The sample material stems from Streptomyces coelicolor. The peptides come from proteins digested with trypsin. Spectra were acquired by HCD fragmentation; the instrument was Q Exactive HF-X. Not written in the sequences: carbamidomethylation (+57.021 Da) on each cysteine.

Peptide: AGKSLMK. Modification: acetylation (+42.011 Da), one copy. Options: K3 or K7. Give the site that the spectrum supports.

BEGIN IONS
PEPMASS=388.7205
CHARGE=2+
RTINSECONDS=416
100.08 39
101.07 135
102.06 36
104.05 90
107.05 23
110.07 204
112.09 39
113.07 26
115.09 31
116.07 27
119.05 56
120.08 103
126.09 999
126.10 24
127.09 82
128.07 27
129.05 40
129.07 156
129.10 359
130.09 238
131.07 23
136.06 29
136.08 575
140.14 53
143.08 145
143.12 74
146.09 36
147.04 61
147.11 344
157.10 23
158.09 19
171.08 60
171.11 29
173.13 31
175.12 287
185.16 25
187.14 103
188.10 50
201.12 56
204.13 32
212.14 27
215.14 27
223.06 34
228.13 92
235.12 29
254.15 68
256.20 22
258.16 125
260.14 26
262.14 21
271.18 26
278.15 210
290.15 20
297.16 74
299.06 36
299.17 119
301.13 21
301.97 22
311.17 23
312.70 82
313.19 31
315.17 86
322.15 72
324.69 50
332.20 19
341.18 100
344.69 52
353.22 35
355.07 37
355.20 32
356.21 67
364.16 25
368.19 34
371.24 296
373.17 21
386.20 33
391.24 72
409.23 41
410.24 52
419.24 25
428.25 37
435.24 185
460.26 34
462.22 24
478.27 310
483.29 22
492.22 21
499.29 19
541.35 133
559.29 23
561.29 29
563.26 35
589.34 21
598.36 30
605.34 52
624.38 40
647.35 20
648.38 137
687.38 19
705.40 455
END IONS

Putting the modification on K3 matches y(1) at 147.11, y(2) at 278.15 and y(4) at 478.27; putting it on K7 does not. K3 bears the modification, and the peptide is AGK[Acetyl]SLMK.

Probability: 0.99
Annotation: 147.11 [y(1)] | 278.15 [y(2)] | 391.24 [y(3)] | 478.27 [y(4)] | 648.38 [y(5)] | 324.69 [y(5)++] | 705.40 [y(6)] | 129.07 [b(2)] | 299.17 [b(3)] | 386.20 [b(4)] | 499.29 [b(5)] | 129.10 [y(1)-H2O] | 130.09 [y(1)-NH3] | 260.14 [y(2)-H2O] | 460.26 [y(4)-H2O] | 687.38 [y(6)-H2O] | 344.69 [y(6)-NH3++] | 368.19 [b(4)-H2O] | 101.07 [a(2)] | 271.18 [a(3)] | 297.16 [internal GK[Acetyl]S-H2O] | 315.17 [internal GK[Acetyl]S] | 428.25 [internal GK[Acetyl]SL] | 104.05 [immonium M] | 126.09 [immonium K(ac)-NH3] | 143.12 [immonium K(ac)]